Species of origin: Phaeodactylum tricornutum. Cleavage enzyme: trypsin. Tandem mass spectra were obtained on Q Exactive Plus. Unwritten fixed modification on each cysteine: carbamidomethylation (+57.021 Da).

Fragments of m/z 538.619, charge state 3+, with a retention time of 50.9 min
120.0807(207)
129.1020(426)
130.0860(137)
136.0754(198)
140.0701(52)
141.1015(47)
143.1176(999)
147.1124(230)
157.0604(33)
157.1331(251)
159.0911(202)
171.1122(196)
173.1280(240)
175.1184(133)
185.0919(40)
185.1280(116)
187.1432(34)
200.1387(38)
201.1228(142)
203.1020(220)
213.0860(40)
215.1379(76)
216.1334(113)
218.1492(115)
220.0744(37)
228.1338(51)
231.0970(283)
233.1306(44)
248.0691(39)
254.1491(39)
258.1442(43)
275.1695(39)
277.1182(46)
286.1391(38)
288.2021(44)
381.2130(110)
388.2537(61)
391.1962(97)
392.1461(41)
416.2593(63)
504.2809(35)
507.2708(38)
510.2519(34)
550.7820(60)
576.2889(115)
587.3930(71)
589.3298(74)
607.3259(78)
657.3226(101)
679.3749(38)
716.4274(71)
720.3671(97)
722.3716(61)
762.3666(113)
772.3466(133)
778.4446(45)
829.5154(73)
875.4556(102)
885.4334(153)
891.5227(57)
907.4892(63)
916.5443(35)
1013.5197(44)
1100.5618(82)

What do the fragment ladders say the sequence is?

The precursor at m/z 538.619 with charge 3+ has a neutral mass of 1612.835 Da.

For the y series, read from the C-terminus and start from water plus a proton (19.018):
y1 147.1124: +128.0946 = K
y2 218.1492: +71.0368 = A
y3 381.2130: +163.0638 = Y
y4 510.2519: +129.0389 = E
y5 657.3226: +147.0707 = F
y6 772.3466: +115.0240 = D
y7 885.4334: +113.0868 = L/I
y8 1013.5197: +128.0863 = K
y9 1100.5618: +87.0421 = S
How far from the last y ion to MH+? 513.28 = a gap (residues unknown)

Together the steps give [513.28 Da]SKLDFEYAK, with each open stretch written as its mass. L stands for leucine or isoleucine, which have the same mass.

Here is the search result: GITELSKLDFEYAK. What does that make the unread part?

GITEL accounts for the 513.28 gap (calc. 513.280).
Peptide mass: 1612.835 Da (calculated).

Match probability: 0.99
Peak annotations: 120.0807 Imm-F, 129.1020 y1-18, 130.0860 y1-17, 136.0754 Imm-Y, 143.1176 a2, 147.1124 y1, 171.1122 b2, 187.1432 int IT-28, 200.1387 y2-18, 201.1228 y2-17, 203.1020 int TE-28, 213.0860 int TE-18, 215.1379 int IT, 216.1334 int SK, 218.1492 y2, 231.0970 int TE, 254.1491 b3-18, 277.1182 int FE, 381.2130 y3, 392.1461 int DFE, 504.2809 int KLDF, 507.2708 y8^2, 510.2519 y4, 550.7820 y9^2, 607.3259 y10^2, 657.3226 y5, 722.3716 y12^2, 772.3466 y6, 885.4334 y7, 1013.5197 y8, 1100.5618 y9